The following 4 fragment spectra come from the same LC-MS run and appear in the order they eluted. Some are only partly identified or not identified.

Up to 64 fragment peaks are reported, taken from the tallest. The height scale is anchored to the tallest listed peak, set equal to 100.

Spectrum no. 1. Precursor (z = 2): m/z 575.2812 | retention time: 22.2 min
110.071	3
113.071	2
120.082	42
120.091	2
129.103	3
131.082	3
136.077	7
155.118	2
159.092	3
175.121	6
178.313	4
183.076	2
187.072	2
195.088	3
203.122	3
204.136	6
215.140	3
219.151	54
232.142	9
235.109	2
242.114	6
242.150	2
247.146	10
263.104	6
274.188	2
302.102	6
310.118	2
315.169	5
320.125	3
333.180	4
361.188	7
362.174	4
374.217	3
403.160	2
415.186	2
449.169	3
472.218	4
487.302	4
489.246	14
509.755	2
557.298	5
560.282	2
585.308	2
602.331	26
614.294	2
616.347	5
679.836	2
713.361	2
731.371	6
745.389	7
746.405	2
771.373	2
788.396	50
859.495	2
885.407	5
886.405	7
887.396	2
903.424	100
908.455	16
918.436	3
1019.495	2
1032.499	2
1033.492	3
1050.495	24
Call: M(+15.99)ATVQ(+0.98)QLEGR (55%) / M(+15.99)ATVQ(+0.98)LQEGR (10%)
Annotation (first sequence):
110.071	3	?
113.071	2	?
120.082	42	?
120.091	2	?
129.103	3	?
131.082	3	?
136.077	7	?
155.118	2	?
159.092	3	?
175.121	6	y1+
178.313	4	?
183.076	2	?
187.072	2	?
195.088	3	?
203.122	3	?
204.136	6	?
215.140	3	?
219.151	54	?
232.142	9	y2+
235.109	2	?
242.114	6	?
242.150	2	?
247.146	10	?
263.104	6	?
274.188	2	?
302.102	6	?
310.118	2	?
315.169	5	?
320.125	3	b3+
333.180	4	?
361.188	7	y3+
362.174	4	?
374.217	3	?
403.160	2	?
415.186	2	?
449.169	3	?
472.218	4	?
487.302	4	?
489.246	14	?
509.755	2	?
557.298	5	?
560.282	2	?
585.308	2	y5-NH3+
602.331	26	y5+
614.294	2	?
616.347	5	?
679.836	2	?
713.361	2	y6-H2O+
731.371	6	y6+
745.389	7	?
746.405	2	?
771.373	2	b7-H2O+
788.396	50	?
859.495	2	?
885.407	5	?
886.405	7	?
887.396	2	?
903.424	100	?
908.455	16	?
918.436	3	b8+
1019.495	2	?
1032.499	2	?
1033.492	3	?
1050.495	24	?

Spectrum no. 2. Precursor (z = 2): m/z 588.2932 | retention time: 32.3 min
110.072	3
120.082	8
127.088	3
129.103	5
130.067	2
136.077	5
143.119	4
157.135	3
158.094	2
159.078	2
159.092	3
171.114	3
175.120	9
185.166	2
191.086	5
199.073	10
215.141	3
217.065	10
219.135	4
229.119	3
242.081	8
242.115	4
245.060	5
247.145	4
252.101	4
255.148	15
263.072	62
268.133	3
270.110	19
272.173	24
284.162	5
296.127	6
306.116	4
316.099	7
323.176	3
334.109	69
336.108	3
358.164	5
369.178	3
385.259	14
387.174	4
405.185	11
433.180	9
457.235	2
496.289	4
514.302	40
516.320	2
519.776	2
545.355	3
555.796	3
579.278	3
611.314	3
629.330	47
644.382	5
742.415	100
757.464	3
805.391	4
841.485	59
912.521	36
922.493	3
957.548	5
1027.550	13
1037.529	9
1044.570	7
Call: no peptide assigned

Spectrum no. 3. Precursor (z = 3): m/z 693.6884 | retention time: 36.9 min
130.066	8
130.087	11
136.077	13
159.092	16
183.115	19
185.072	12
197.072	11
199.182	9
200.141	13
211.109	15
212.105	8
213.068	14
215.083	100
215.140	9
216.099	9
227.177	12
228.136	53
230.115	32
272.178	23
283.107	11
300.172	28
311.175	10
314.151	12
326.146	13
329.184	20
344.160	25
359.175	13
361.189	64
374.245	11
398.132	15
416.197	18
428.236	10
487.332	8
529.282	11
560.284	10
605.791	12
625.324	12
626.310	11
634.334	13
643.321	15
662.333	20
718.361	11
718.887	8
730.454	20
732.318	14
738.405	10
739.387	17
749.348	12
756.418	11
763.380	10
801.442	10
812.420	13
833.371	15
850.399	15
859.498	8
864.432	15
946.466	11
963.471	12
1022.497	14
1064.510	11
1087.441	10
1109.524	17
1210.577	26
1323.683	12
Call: QSLAQ(-17.03)AAAQEAGTLLDAGQPR (20%) / QSLAQAAAQ(-17.03)EAGTLLDAGQPR (20%)
Annotation (first sequence):
130.066	8	?
130.087	11	?
136.077	13	?
159.092	16	?
183.115	19	?
185.072	12	?
197.072	11	?
199.182	9	?
200.141	13	?
211.109	15	?
212.105	8	?
213.068	14	?
215.083	100	?
215.140	9	?
216.099	9	b2+
227.177	12	?
228.136	53	?
230.115	32	?
272.178	23	?
283.107	11	?
300.172	28	?
311.175	10	b3-H2O+
314.151	12	?
326.146	13	?
329.184	20	b3+
344.160	25	?
359.175	13	?
361.189	64	?
374.245	11	?
398.132	15	?
416.197	18	?
428.236	10	?
487.332	8	?
529.282	11	?
560.284	10	?
605.791	12	?
625.324	12	?
626.310	11	?
634.334	13	?
643.321	15	y6+
662.333	20	?
718.361	11	?
718.887	8	?
730.454	20	?
732.318	14	?
738.405	10	?
739.387	17	?
749.348	12	?
756.418	11	?
763.380	10	?
801.442	10	?
812.420	13	?
833.371	15	?
850.399	15	?
859.498	8	?
864.432	15	?
946.466	11	?
963.471	12	?
1022.497	14	?
1064.510	11	?
1087.441	10	?
1109.524	17	b12+
1210.577	26	b13+
1323.683	12	?

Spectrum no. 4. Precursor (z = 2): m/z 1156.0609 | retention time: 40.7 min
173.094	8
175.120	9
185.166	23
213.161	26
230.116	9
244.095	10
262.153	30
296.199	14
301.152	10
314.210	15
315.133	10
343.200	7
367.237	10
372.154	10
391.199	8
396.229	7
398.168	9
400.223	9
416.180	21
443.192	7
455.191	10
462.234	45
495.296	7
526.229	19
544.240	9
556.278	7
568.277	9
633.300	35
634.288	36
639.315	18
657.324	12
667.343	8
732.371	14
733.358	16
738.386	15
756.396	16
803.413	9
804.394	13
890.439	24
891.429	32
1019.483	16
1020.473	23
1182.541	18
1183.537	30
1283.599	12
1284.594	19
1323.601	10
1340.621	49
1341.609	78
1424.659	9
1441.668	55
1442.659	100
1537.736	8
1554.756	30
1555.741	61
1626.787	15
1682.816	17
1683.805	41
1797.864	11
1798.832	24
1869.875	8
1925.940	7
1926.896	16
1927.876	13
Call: LQEASGVADALQARLDQ[+0.9840]AC[+58.0055]HR (15%) / LQEASGVADALQARLDQAC[+58.0055]HR picked at isotope +1 (15%) / LQEASGVADALQ[+0.9840]ARLDQAC[+58.0055]HR (10%)
Annotation (first sequence):
173.094	8	?
175.120	9	y1+
185.166	23	?
213.161	26	?
230.116	9	?
244.095	10	?
262.153	30	?
296.199	14	?
301.152	10	?
314.210	15	?
315.133	10	?
343.200	7	a3+
367.237	10	?
372.154	10	?
391.199	8	?
396.229	7	?
398.168	9	?
400.223	9	?
416.180	21	?
443.192	7	?
455.191	10	?
462.234	45	?
495.296	7	?
526.229	19	?
544.240	9	y4+
556.278	7	?
568.277	9	b6-H2O+
633.300	35	?
634.288	36	?
639.315	18	?
657.324	12	?
667.343	8	b7-H2O+
732.371	14	?
733.358	16	?
738.386	15	b8-H2O+
756.396	16	b8+
803.413	9	?
804.394	13	?
890.439	24	?
891.429	32	?
1019.483	16	?
1020.473	23	?
1182.541	18	?
1183.537	30	?
1283.599	12	?
1284.594	19	?
1323.601	10	?
1340.621	49	?
1341.609	78	?
1424.659	9	?
1441.668	55	?
1442.659	100	?
1537.736	8	y13-H2O+
1554.756	30	?
1555.741	61	y13+
1626.787	15	y14+
1682.816	17	?
1683.805	41	?
1797.864	11	?
1798.832	24	?
1869.875	8	y17+
1925.940	7	?
1926.896	16	?
1927.876	13	?

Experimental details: Cleavage enzyme: trypsin. MS2 spectra: HCD, acquired on Orbitrap Fusion Lumos.